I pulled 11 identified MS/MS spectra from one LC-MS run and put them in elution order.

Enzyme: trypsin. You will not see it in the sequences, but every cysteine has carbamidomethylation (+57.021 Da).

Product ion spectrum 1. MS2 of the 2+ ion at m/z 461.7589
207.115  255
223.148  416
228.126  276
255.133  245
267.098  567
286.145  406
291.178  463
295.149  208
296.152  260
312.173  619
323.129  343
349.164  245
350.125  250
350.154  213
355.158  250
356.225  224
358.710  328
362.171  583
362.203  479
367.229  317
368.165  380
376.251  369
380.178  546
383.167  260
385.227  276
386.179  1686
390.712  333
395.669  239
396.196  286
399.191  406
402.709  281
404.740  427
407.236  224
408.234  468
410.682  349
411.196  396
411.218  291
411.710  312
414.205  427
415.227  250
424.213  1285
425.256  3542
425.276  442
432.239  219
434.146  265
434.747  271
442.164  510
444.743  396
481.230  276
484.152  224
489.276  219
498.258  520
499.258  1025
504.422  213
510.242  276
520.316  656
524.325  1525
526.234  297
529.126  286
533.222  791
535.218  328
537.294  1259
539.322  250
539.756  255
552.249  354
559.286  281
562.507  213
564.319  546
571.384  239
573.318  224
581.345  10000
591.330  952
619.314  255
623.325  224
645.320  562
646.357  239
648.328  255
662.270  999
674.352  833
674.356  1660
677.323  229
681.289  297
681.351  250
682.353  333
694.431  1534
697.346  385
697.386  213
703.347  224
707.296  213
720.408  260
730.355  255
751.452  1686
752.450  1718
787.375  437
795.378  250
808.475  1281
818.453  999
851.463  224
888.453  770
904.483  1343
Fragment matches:
* 312.17 = y2
* 425.26 = y3
* 524.33 = y4
* 581.35 = y5
* 291.18 = y5^2
* 694.43 = y6
* 751.45 = y7
* 808.48 = y8
* 404.74 = y8^2
* 399.19 = b5
* 498.26 = b6
* 295.15 = y2-NH3
* 408.23 = y3-NH3
* 564.32 = y5-NH3
* 481.23 = b6-NH3
* 407.24 = internal-GVLH
Leading candidate: NGGIGVLHR - secure

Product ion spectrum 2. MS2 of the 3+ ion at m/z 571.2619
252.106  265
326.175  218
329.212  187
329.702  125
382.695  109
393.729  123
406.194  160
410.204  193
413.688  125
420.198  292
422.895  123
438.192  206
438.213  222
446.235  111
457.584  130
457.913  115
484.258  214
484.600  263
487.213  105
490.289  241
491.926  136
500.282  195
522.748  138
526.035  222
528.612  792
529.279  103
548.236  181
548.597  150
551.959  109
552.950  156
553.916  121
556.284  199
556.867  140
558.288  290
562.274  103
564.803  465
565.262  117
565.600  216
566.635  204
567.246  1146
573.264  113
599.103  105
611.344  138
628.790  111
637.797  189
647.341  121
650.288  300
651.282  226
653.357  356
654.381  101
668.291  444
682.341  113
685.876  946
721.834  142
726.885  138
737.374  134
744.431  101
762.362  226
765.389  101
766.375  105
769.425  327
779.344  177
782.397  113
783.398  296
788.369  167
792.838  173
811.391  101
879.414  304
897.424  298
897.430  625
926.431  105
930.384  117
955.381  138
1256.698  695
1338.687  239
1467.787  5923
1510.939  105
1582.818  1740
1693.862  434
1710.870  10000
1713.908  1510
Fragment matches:
* 490.29 = y4
* 653.36 = y5
* 782.40 = y6
* 897.43 = y7
* 522.75 = y8^2
* 573.26 = y9^2
* 637.80 = y10^2
* 252.11 = b2
* 567.25 = b5
* 668.29 = b6
* 930.38 = b8
* 382.70 = y6-H2O^2
* 879.41 = y7-H2O
* 628.79 = y10-H2O^2
* 721.83 = y12-H2O^2
* 779.34 = y13-NH3^2
* 420.20 = b4-H2O
* 650.29 = b6-H2O
* 565.26 = parent-H2O^3
* 565.60 = parent-H2O^3 iso1
Leading candidate: HNSVETFDEYNTKK - secure

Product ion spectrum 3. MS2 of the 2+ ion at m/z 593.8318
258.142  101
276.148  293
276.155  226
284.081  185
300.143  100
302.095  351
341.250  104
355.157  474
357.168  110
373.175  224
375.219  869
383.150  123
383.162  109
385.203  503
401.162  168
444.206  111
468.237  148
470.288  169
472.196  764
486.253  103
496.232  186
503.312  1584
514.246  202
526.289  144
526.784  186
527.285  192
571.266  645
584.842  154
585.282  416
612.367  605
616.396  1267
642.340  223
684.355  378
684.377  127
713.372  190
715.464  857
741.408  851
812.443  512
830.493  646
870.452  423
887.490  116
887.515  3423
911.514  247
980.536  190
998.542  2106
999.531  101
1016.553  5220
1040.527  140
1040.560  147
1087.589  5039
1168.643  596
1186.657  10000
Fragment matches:
* 276.16 = y2
* 375.22 = y3
* 503.31 = y4
* 616.40 = y5
* 715.46 = y6
* 830.49 = y7
* 887.52 = y8
* 1016.55 = y9
* 1087.59 = y10
* 357.17 = b4
* 472.20 = b5
* 571.27 = b6
* 684.36 = b7
* 812.44 = b8
* 911.51 = b9
* 1040.56 = b10
* 258.14 = y2-H2O
* 998.54 = y9-H2O
* 999.53 = y9-NH3
* 444.21 = a5
* 1186.66 = parent
* 302.10 = internal-EGD
* 341.25 = internal-VIK
* 385.20 = internal-GDVI
* 401.16 = internal-EGDV
Leading candidate: VAEGDVIKVEK - secure

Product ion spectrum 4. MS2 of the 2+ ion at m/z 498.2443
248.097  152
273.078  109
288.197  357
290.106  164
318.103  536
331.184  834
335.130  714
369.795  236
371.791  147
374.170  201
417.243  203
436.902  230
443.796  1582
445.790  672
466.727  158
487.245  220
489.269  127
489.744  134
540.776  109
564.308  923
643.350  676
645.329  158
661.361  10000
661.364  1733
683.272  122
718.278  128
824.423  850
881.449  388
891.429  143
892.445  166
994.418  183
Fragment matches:
* 288.20 = y2
* 417.24 = y3
* 564.31 = y4
* 661.36 = y5
* 331.18 = y5^2
* 824.42 = y6
* 881.45 = y7
* 335.13 = b3
* 643.35 = y5-H2O
* 318.10 = b3-NH3
* 374.17 = internal-PFE
Leading candidate: NGYPFELR - secure

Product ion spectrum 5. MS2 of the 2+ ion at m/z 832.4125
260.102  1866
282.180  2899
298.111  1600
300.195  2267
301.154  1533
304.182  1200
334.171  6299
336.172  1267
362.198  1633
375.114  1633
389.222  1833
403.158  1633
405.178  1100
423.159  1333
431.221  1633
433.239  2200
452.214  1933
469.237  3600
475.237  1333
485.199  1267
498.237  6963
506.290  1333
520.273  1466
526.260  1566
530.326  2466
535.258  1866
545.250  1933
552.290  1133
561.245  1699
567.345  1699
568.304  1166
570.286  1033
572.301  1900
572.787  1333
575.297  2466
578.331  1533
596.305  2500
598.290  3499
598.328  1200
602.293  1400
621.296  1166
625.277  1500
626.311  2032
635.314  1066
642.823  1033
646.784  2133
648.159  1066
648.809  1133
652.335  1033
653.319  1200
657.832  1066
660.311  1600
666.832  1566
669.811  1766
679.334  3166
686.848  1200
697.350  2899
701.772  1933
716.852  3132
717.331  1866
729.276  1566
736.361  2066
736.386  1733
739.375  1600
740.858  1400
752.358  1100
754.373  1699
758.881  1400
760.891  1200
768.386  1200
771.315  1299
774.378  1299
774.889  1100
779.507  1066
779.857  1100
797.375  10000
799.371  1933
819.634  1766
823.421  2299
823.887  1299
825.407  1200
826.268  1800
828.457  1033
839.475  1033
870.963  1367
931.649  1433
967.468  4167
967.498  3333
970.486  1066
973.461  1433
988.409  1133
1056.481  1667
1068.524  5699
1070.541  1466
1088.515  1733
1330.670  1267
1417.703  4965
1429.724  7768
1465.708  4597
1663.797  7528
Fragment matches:
* 626.31 = y6
* 797.38 = y8
* 967.47 = y10
* 1068.52 = y11
* 1330.67 = y13
* 1429.72 = y14
* 334.17 = b3
* 596.31 = b5
* 697.35 = b6
* 754.37 = b7
* 475.24 = y10-H2O^2
* 526.26 = y11-NH3^2
* 575.30 = y12-H2O^2
* 679.33 = b6-H2O
* 736.36 = b7-H2O
Leading candidate: AYVYVTGIGNYAGSTK - probable

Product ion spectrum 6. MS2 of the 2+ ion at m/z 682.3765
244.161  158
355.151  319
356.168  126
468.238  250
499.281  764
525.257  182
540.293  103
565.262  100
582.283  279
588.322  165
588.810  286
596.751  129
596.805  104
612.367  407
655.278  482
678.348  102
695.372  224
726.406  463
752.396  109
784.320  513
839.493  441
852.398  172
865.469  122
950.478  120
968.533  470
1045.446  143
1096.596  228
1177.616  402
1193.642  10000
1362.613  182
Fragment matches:
* 244.16 = y2
* 499.28 = y5
* 612.37 = y6
* 726.41 = y7
* 839.49 = y8
* 968.53 = y9
* 1096.60 = y10
* 1193.64 = y11
* 525.26 = b5
* 752.40 = b7
* 865.47 = b8
* 540.29 = y10-NH3^2
* 588.32 = y11-H2O^2
* 588.81 = y11-NH3^2
* 468.24 = internal-LPQE
* 582.28 = internal-PQELN
Leading candidate: GLPQELNLPSAPK - secure

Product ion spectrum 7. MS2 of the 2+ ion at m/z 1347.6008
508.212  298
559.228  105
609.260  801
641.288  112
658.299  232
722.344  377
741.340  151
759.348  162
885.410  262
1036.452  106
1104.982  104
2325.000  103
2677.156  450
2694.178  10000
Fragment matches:
* 508.21 = y4
* 609.26 = y5
* 722.34 = y6
* 885.41 = y7
* 1104.98 = y20^2
* 658.30 = b7
* 759.35 = b8
* 1036.45 = b10
* 741.34 = b8-H2O
Leading candidate: VDGVDTATNYANNGGSSWYITSNCK - probable

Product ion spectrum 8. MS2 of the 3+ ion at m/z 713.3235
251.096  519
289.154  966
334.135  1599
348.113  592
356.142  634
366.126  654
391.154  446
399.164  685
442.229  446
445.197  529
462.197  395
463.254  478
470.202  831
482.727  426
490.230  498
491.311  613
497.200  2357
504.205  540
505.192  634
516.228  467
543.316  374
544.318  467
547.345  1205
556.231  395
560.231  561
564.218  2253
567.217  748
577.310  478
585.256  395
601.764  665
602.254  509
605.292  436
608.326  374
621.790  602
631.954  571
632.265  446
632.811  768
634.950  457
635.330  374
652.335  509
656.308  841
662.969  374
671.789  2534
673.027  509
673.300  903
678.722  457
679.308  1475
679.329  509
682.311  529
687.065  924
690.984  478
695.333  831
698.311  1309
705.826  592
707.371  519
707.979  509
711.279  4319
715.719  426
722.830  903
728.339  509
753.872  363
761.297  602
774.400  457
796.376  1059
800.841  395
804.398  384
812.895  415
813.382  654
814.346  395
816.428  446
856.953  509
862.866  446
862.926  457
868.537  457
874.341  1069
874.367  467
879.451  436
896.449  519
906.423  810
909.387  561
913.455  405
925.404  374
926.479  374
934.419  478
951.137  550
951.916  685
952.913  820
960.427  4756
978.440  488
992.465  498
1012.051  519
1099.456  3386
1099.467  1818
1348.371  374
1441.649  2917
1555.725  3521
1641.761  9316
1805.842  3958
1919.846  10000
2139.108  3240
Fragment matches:
* 564.22 = y4
* 711.28 = y5
* 356.14 = y5^2
* 874.34 = y6
* 1099.47 = y8
* 671.79 = y10^2
* 1441.65 = y11
* 1641.76 = y13
* 1919.85 = y15
* 960.43 = y15^2
* 334.14 = b3
* 497.20 = b4
* 796.38 = b7
* 632.81 = b11^2
* 925.40 = b15^2
* 951.92 = y15-NH3^2
* 679.31 = b6-H2O
* 705.83 = b12-NH3^2
* 366.13 = internal-DYS
* 463.25 = internal-YSLV
* 504.21 = internal-DPQY
Leading candidate: AFDYSLVKDPQYFCDNR - secure

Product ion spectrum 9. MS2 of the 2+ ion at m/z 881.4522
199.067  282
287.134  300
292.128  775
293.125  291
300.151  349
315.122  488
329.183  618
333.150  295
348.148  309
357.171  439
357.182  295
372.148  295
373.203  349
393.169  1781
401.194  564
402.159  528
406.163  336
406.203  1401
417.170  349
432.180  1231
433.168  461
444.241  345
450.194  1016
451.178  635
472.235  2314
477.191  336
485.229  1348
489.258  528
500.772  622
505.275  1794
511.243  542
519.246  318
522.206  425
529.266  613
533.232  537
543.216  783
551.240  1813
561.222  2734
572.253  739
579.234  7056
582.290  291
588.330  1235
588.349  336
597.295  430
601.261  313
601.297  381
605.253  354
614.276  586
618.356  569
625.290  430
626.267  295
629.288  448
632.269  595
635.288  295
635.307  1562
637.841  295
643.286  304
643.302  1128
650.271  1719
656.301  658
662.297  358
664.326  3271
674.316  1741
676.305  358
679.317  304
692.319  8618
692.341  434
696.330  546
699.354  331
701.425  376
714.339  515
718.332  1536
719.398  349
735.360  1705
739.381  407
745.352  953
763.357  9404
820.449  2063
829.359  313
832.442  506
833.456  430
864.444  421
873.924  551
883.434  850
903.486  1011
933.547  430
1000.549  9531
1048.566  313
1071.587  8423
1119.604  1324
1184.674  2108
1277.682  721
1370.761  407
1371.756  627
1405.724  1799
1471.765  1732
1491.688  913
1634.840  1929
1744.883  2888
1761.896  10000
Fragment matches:
* 406.20 = y3
* 505.28 = y4
* 618.36 = y5
* 719.40 = y6
* 820.45 = y7
* 933.55 = y8
* 1048.57 = y9
* 1119.60 = y10
* 1277.68 = y12
* 1405.72 = y13
* 357.18 = b4
* 485.23 = b5
* 572.25 = b6
* 643.30 = b7
* 714.34 = b8
* 829.36 = b9
* 625.29 = b7-H2O
* 626.27 = b7-NH3
* 696.33 = b8-H2O
* 1761.90 = parent
Leading candidate: GIDAQSAADITTIVMQK - probable
Likely interfering peptide: GAYTGEIAPAMLVDAGVK [z=2] - b3 292.13, b5 450.19, b6 579.23, y6 588.33, b7 692.32, b8 763.36, y9 903.49, y10 1000.55, y11 1071.59, y15 1471.77, y16 1634.84

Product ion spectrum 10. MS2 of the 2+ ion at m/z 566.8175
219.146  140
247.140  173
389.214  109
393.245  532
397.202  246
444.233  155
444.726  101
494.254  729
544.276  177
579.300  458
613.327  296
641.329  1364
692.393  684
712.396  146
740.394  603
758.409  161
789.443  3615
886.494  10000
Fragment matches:
* 393.25 = y3
* 579.30 = y5
* 692.39 = y6
* 789.44 = y7
* 886.49 = y8
* 247.14 = b2
* 740.39 = b7
* 219.15 = a2
* 712.40 = a7
* 397.20 = internal-PIAD
* 494.25 = internal-PPIAD
Leading candidate: VFPPIADFVK - probable

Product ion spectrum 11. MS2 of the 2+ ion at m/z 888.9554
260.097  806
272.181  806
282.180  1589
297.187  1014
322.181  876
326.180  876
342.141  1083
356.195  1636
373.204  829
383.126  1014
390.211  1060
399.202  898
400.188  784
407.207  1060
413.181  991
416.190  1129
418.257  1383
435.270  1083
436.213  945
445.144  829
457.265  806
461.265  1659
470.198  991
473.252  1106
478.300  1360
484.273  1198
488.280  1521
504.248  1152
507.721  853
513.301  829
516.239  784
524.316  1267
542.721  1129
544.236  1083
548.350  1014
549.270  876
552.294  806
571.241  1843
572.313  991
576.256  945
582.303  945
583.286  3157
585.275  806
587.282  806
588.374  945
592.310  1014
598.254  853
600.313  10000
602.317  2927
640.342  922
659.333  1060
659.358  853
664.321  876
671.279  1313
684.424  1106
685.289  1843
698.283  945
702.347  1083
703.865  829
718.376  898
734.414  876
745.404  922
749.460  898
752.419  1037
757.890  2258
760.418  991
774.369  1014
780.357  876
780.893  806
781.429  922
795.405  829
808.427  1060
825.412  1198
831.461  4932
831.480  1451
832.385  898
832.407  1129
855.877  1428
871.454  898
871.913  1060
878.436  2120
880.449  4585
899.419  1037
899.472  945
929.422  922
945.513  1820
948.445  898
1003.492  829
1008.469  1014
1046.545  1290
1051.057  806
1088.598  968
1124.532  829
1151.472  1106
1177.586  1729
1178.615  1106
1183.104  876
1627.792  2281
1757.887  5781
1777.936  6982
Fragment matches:
* 322.18 = y2
* 435.27 = y3
* 548.35 = y4
* 734.41 = y6
* 831.48 = y7
* 945.51 = y8
* 473.25 = y8^2
* 1046.55 = y9
* 1177.59 = y10
* 600.31 = b5
* 832.41 = b7
* 757.89 = y13-H2O^2
* 582.30 = b5-H2O
* 583.29 = b5-NH3
* 929.42 = b8-NH3
* 880.45 = parent-NH3^2
Leading candidate: MLQQVMTNPGEIIFR - secure